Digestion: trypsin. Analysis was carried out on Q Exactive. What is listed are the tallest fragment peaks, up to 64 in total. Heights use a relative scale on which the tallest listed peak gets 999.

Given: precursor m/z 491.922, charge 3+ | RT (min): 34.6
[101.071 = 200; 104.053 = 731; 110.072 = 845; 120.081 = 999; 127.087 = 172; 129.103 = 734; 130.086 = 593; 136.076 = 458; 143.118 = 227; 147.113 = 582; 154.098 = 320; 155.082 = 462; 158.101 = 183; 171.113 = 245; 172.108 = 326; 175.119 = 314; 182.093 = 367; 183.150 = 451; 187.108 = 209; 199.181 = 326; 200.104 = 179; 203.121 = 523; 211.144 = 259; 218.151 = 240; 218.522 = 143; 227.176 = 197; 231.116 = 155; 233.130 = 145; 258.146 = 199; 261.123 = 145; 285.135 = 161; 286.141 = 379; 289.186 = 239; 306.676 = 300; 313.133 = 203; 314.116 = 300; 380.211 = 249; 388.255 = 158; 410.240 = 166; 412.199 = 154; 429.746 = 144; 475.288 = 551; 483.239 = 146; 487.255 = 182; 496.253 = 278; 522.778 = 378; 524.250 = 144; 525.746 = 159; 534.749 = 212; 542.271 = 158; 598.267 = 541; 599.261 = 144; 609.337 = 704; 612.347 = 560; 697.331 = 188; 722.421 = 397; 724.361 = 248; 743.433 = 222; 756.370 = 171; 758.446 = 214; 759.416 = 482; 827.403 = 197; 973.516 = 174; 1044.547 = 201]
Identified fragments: 101.071 [a1]; 104.053 [imm M]; 110.072 [imm H]; 120.081 [imm F]; 129.103 [y1-H2O]; 130.086 [y1-NH3]; 143.118 [internal VA-CO]; 147.113 [y1]; 171.113 [internal VA]; 172.108 [a2]; 182.093 [b2-H2O]; 187.108 [internal SV]; 200.104 [b2]; 203.121 [internal MV-CO]; 218.151 [y2]; 231.116 [internal MV]; 258.146 [internal SVA]; 285.135 [internal FH]; 286.141 [internal VAD]; 289.186 [y3]; 306.676 [y6^2+]; 313.133 [b3-H2O]; 314.116 [b3-NH3]; 380.211 [y7^2+]; 388.255 [y4]; 412.199 [b4-H2O]; 429.746 [y8^2+]; 475.288 [y5]; 483.239 [b5-H2O]; 487.255 [y9^2+]; 522.778 [y10^2+]; 534.749 [b10-H2O^2+]; 598.267 [b6-H2O]; 612.347 [y6]; 697.331 [b7-H2O]; 759.416 [y7]; 973.516 [y9]; 1044.547 [y10]
Assignment: QAMVADVFHSVAAK 99%
Formula: C65H104N18O19S | Theoretical neutral mass: 1472.7446 Da | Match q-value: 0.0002 | Neutral mass: 1472.744 Da